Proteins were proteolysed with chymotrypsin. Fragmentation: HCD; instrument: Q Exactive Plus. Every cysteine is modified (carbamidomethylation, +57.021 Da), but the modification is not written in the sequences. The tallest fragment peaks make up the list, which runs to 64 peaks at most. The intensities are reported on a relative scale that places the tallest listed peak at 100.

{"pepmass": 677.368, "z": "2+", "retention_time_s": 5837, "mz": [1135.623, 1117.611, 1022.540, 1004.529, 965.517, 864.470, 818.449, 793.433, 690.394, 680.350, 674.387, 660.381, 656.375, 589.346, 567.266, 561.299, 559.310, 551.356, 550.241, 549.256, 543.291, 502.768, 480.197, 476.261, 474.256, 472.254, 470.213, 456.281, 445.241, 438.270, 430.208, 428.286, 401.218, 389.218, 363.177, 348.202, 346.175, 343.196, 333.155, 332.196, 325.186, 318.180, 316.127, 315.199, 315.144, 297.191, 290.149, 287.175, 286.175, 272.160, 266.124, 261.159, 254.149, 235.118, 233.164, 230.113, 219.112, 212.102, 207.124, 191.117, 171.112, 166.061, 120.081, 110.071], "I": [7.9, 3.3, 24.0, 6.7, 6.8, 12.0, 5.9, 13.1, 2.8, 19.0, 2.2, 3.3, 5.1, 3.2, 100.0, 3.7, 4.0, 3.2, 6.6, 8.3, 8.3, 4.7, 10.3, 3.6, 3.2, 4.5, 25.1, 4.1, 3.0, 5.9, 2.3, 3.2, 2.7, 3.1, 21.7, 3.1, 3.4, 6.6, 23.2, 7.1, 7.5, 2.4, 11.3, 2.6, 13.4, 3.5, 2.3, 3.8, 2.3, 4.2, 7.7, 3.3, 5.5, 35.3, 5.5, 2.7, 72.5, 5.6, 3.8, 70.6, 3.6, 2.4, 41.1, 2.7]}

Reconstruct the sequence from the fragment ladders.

The precursor's neutral mass is 1352.721 Da, given m/z 677.368 and charge 2+.

Start at 19.018 (water plus a proton) and follow the y series from the C-terminus:
y2 333.155: +314.137 = maybe Q + W; order not shown
y3 470.213: +137.058 = H
y4 567.266: +97.053 = P
y5 680.350: +113.084 = L/I
y6 793.433: +113.083 = L/I
y7 864.470: +71.037 = A
y8 965.517: +101.047 = T
y9 1022.540: +57.023 = G
y10 1135.623: +113.083 = L/I
From the final y ion to the full peptide (MH+): 218.11 = maybe A + F; order not shown

b series, reading in from the N-terminus, initial value a proton (1.007):
b2 219.112: +218.105 = maybe A + F; order not shown
b3 332.196: +113.084 = L/I
b4 389.218: +57.022 = G
b6 561.299: +172.081 = maybe A + T; order not shown
b7 674.387: +113.088 = L/I

So far the sequence reads (218.105 Da)LGTALLPH(314.137 Da), with masses in place of the unread parts. Each L may be isoleucine.

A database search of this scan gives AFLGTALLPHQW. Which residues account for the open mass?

AF accounts for the 218.105 gap (calc. 218.106).
QW accounts for the 314.137 gap (calc. 314.138).
Total: 1352.724 Da calculated, 1352.721 Da from the precursor.

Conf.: very strong
Ion assignments: {"y4": 567.266, "b2": 219.112, "a2": 191.117, "imm(F)": 120.081, "int(PH)": 235.118, "y3": 470.213, "y9": 1022.540, "y2": 333.155, "int(PHQ)": 363.177, "y5": 680.350, "y2-18": 315.144, "y6": 793.433, "y7": 864.470, "y2-17": 316.127, "b6-18": 543.291, "y4-18": 549.256, "y10": 1135.623, "int(HQ)": 266.124, "b3": 332.196, "y8": 965.517, "y9-18": 1004.529, "y4-17": 550.241, "int(LGTA)": 343.196, "int(GTA-18)": 212.102, "int(FL-28)": 233.164, "int(LGT-18)": 254.149, "b7-18": 656.375, "y9-18(2+)": 502.768, "b5-18": 472.254, "int(LGT)": 272.160, "y10-18(2+)": 559.310, "int(PH-28)": 207.124, "b6": 561.299, "int(LPHQ)": 476.261, "int(LG)": 171.112, "int(FL)": 261.159, "y10-18": 1117.611, "y8-18(2+)": 474.256, "b4": 389.218, "int(LPH)": 348.202, "imm(H)": 110.071, "int(GTA)": 230.113, "int(FLG)": 318.180, "int(TAL)": 286.175, "b7": 674.387}